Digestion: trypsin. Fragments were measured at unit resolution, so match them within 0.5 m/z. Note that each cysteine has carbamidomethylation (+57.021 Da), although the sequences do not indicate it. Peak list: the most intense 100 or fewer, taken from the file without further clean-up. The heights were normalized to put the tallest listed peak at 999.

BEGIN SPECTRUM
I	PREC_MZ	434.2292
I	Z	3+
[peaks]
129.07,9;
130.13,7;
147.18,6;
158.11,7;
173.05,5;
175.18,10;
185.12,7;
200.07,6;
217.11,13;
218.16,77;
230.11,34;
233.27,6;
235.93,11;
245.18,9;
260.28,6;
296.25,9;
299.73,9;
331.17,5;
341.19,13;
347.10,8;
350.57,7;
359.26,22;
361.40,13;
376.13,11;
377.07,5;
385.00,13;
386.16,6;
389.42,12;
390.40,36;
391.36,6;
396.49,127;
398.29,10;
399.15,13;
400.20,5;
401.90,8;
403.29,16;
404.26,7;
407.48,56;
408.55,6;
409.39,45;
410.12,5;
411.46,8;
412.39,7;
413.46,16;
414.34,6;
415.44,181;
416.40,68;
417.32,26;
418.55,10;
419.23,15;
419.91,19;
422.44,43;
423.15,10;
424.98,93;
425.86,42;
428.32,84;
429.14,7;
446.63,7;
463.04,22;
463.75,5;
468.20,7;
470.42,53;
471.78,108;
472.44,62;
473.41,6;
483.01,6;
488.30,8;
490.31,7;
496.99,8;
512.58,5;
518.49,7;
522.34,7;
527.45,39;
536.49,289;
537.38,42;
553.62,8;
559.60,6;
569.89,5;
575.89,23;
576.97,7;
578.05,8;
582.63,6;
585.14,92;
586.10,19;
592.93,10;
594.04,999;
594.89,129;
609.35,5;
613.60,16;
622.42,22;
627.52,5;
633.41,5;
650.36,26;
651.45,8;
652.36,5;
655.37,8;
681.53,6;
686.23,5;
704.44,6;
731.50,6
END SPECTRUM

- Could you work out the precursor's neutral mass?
  It is 1299.666 Da, since (m/z − 1.00728) × 3 gives that value.

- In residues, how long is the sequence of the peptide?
  Residues: 12.

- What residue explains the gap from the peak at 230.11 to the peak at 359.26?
  Gap 129.15: glutamate (E), residue mass 129.04.

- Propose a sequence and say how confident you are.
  {"GGDEENTKPLLK": "near certain"}

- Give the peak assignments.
  594.04 is y10 2+ | 536.49 is y9 2+ | 415.44 is y11 3+ | 396.49 is y10 3+ | 471.78 is y8 2+ | 585.14 is y10-H2O 2+ or b6-NH3 | 428.32 is precursor-H2O 3+ | 470.42 is y4 | 527.45 is y9-H2O 2+ | 230.11 is b3 | 622.42 is y11 2+ | 359.26 is b4

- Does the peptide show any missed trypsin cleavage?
  There are none.

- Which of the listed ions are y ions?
  y4, y8, y9, y10 and y11.